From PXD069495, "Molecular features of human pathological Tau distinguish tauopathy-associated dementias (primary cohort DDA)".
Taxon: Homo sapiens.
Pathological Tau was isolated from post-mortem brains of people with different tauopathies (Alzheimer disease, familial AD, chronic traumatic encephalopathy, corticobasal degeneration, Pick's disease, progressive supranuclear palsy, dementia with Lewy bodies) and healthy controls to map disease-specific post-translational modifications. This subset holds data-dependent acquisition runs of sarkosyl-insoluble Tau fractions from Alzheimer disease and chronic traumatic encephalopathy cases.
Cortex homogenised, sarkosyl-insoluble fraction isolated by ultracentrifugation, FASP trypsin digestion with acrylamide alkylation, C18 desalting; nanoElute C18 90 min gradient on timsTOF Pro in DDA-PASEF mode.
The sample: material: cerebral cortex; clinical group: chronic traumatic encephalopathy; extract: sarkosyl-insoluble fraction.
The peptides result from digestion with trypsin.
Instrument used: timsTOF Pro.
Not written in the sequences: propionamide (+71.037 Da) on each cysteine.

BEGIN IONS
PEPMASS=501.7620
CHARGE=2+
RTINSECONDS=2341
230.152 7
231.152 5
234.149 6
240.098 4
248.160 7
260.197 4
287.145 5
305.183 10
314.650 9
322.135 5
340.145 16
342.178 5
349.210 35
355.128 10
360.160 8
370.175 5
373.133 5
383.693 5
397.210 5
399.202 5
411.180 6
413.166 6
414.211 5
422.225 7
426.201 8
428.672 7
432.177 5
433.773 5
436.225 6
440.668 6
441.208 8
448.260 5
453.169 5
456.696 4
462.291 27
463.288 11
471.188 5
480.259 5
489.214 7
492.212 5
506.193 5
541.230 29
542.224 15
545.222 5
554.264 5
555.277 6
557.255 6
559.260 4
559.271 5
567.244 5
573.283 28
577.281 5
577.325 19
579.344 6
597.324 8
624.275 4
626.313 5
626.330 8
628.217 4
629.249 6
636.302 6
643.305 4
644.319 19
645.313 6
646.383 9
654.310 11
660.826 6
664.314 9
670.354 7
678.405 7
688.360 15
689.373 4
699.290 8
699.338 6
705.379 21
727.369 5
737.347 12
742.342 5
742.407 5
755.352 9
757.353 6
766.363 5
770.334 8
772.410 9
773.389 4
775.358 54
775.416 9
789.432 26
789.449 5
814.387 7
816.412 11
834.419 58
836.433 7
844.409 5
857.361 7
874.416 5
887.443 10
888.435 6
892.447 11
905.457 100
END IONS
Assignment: PAEQDLTTK
Estimated probability: 99%
Modified residues: none
Error: +6.5 ppm
Intensity explained: 41%
Bonds covered: 7 of 8
Taxon: Homo sapiens
Precursor neutral mass: 1001.509 Da
Peptide ends: one end was not made by the enzyme
Residues whose order the peaks leave open: T8-K9
Identified fragments: y8 at 905.46; y7 at 834.42; y3 at 349.21; b5 at 541.23; y4 at 462.29; y6 at 705.38; y5 at 577.33; y6-NH3 at 688.36; b7-H2O at 737.35; y7-H2O at 816.41; b6 at 654.31; y8-H2O at 887.44; int(EQD-H2O) at 355.13; b7 at 755.35; b4 at 426.20; y2 at 248.16; y2-H2O at 230.15; b6-H2O at 636.30; y8-NH3 at 888.44; a6 at 626.31; int(EQD) at 373.13